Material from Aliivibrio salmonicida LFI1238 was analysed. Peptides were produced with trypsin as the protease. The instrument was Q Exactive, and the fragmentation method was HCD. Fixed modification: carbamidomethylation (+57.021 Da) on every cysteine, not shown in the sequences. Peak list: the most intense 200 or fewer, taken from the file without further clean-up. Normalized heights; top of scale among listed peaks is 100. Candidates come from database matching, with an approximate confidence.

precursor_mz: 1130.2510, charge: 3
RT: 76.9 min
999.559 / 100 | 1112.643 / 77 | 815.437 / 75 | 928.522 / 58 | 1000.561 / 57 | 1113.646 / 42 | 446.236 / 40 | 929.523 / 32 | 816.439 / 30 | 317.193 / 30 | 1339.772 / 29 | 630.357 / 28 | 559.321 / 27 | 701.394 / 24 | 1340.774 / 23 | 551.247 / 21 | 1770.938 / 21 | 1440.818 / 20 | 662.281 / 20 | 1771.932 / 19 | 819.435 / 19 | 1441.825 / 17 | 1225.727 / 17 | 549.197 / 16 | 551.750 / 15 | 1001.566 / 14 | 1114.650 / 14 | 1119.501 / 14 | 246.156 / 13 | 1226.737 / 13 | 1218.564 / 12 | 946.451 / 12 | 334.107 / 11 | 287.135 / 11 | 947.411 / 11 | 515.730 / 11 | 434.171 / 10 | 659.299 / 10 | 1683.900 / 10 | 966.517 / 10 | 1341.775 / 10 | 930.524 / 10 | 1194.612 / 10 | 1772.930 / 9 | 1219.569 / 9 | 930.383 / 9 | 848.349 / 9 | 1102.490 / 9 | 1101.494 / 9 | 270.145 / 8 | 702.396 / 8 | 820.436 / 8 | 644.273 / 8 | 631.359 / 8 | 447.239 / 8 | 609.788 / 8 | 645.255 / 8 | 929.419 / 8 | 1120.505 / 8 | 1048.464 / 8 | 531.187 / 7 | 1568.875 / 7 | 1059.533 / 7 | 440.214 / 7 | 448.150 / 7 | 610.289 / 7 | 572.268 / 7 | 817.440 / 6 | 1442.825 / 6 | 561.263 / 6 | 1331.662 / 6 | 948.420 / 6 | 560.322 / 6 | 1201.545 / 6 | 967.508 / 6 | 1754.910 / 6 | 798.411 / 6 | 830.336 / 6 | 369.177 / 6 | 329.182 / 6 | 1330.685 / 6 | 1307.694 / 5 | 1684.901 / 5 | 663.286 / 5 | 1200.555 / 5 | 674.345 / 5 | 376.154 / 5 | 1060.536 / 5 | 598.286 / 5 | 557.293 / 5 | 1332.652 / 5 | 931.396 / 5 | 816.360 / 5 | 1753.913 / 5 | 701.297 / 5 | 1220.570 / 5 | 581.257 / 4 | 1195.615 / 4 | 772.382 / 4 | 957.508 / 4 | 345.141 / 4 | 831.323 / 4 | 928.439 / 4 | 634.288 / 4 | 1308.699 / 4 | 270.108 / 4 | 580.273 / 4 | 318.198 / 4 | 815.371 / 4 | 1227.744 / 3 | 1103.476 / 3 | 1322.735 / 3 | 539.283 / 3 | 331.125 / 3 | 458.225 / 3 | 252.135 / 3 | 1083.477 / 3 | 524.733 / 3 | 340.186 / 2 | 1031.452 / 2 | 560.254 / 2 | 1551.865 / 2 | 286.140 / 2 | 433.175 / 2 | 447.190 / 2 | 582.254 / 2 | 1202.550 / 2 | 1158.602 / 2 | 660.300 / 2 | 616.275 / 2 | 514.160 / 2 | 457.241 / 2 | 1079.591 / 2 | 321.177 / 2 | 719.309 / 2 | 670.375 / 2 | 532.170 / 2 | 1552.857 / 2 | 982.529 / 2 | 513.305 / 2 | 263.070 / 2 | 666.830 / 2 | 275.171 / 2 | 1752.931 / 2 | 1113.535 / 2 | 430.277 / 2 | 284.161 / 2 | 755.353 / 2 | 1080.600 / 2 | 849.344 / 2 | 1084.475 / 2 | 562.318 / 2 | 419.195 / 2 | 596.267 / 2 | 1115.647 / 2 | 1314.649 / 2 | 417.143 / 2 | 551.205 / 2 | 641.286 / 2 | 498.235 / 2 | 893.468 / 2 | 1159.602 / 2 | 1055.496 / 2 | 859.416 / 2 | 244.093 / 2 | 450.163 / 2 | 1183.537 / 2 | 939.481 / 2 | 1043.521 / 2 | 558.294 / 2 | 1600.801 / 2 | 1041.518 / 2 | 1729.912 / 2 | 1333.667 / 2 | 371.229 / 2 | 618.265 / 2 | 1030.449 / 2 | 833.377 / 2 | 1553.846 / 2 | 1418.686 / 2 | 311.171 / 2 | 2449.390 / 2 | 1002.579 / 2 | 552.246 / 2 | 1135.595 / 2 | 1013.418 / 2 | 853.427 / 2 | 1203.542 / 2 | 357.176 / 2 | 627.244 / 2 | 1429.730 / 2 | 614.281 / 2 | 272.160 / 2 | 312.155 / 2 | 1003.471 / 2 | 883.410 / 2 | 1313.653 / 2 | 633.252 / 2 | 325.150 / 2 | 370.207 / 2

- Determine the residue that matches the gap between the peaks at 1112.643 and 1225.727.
  A difference of 113.084 is observed; it matches leucine or isoleucine (L/I), residue mass 113.084.

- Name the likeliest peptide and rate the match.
  TNAM[Oxidation]DIGEVTAVISSISDQTNLLALNAAIEAAR [99%]

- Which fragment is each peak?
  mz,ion
246.16,y2
317.19,y3
446.24,y4
559.32,y5
630.36,y6
701.39,y7
815.44,y8
928.52,y9
999.56,y10
1112.64,y11
1225.73,y12
1339.77,y13
1440.82,y14
1568.88,y15
1683.90,y16
1770.94,y17
287.14,b3
434.17,b4
549.20,b5
662.28,b6
719.31,b7
848.35,b8
947.41,b9
1048.46,b10
1119.50,b11
1218.56,b12
1331.66,b13
1418.69,b14
798.41,y8-NH3
982.53,y10-NH3
1322.74,y13-NH3
1752.93,y17-H2O
1753.91,y17-NH3
270.11,b3-NH3
417.14,b4-NH3
531.19,b5-H2O
532.17,b5-NH3
598.29,b6-CH4SO
644.27,b6-H2O
645.26,b6-NH3
701.30,b7-H2O
830.34,b8-H2O
831.32,b8-NH3
883.41,b9-CH4SO
930.38,b9-NH3
1030.45,b10-H2O
1055.50,b11-CH4SO
1101.49,b11-H2O
1200.56,b12-H2O
1201.55,b12-NH3
1313.65,b13-H2O
1600.80,b16-H2O
634.29,a6
244.09,internal DQ
263.07,internal M[Oxidation]D
272.16,internal VTA
286.14,internal DIG
311.17,internal TNL-H2O
329.18,internal TNL
331.13,internal SDQ
334.11,internal AM[Oxidation]D
345.14,internal DQT
370.21,internal ALNA
371.23,internal VTAV
376.15,internal M[Oxidation]DI
433.18,internal M[Oxidation]DIG
447.19,internal AM[Oxidation]DI
448.15,internal NAM[Oxidation]D
457.24,internal QTNL
318.20,y3 13C
447.24,y4 13C
560.32,y5 13C
631.36,y6 13C
663.29,b6 13C
702.40,y7 13C
816.44,y8 13C
817.44,y8 13C2
929.52,y9 13C
930.52,y9 13C2
948.42,b9 13C
1000.56,y10 13C
1001.57,y10 13C2
1102.49,b11-H2O 13C
1113.65,y11 13C
1114.65,y11 13C2
1115.65,y11 13C3
1120.51,b11 13C
1202.55,b12-NH3 13C
1219.57,b12 13C
1220.57,b12 13C2
1226.74,y12 13C
1227.74,y12 13C2
1314.65,b13-H2O 13C
1340.77,y13 13C
1341.78,y13 13C2
1441.83,y14 13C
1442.83,y14 13C2
1684.90,y16 13C
1754.91,y17-NH3 13C
1771.93,y17 13C
1772.93,y17 13C2

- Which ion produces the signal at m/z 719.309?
  m/z: 719.309 | Ion: b7 | Description: the first 7 residues (TNAMDIG), charge 1+